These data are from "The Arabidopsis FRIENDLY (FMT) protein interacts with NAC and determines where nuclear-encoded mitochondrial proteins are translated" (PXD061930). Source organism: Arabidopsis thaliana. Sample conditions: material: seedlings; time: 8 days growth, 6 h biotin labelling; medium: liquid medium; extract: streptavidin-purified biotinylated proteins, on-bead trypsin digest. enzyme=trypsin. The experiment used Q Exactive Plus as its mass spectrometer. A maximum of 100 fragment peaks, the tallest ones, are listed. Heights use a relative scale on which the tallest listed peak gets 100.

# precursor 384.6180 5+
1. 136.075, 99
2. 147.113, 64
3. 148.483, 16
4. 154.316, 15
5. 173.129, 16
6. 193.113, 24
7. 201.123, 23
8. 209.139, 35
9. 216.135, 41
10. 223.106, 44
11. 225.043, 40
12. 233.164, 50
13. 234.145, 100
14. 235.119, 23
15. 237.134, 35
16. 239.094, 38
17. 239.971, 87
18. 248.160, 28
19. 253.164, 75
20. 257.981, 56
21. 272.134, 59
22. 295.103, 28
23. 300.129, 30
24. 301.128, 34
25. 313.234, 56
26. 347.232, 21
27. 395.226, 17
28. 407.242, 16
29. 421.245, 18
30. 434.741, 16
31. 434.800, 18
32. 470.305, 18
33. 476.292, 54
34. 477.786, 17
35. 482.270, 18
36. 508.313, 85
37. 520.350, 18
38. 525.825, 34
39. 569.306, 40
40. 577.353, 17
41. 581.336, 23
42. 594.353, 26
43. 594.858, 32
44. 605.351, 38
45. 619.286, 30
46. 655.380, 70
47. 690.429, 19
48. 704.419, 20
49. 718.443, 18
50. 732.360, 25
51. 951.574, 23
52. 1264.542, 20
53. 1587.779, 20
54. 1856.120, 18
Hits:
  IRDPSYHVTLRPHISK: very strong
Modifications: none
Molecular formula: C86H139N27O23
Calculated mass: 1918.0537 Da
Precursor mass error: -0.1 ppm
Explained intensity: 37%
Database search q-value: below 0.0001
Precursor neutral mass: 1918.054 Da
Assignments: 136.075 imm(Y), 147.113 y1+, 193.113 b3++, 216.135 y2-H2O+, 234.145 y2+, 253.164 b2-NH3+, 347.232 y3+, 476.292 y8++, 482.270 b4+, 525.825 y9++, 569.306 b5+, 581.336 y5+, 594.353 y10++, 594.858 y10++ isotope, 732.360 b6+, 951.574 y8+